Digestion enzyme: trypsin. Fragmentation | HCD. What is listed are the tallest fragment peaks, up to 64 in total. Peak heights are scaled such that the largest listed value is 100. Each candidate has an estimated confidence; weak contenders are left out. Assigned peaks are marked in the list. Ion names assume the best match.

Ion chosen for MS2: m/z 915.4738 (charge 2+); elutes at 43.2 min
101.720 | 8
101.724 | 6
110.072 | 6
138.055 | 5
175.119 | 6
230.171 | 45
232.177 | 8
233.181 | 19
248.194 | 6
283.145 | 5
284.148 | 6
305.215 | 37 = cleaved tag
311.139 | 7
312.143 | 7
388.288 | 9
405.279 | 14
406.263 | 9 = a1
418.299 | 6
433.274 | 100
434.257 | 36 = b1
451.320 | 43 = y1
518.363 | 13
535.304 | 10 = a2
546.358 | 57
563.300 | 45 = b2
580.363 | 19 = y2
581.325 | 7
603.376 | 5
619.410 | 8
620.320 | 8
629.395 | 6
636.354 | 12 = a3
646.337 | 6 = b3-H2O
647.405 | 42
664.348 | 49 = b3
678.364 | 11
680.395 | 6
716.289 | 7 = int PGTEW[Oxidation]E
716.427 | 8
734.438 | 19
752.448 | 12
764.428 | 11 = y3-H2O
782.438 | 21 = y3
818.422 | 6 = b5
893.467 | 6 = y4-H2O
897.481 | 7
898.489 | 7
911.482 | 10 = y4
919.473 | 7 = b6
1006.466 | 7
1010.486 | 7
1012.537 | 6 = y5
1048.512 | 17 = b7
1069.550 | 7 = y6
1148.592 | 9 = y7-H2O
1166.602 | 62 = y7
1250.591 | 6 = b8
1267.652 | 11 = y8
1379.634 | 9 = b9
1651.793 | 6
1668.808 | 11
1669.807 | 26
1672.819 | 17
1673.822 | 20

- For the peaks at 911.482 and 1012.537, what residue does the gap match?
  A difference of 101.055 is observed; it matches threonine (T), residue mass 101.048.

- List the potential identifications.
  {"[TMTpro]-EETPGTEW[Oxidation]EK[TMTpro]": "good, 90%"}

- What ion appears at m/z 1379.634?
  The peak at m/z 1379.634 comes from b9, that is, the first 9 residues (EETPGTEWE), charge 1+.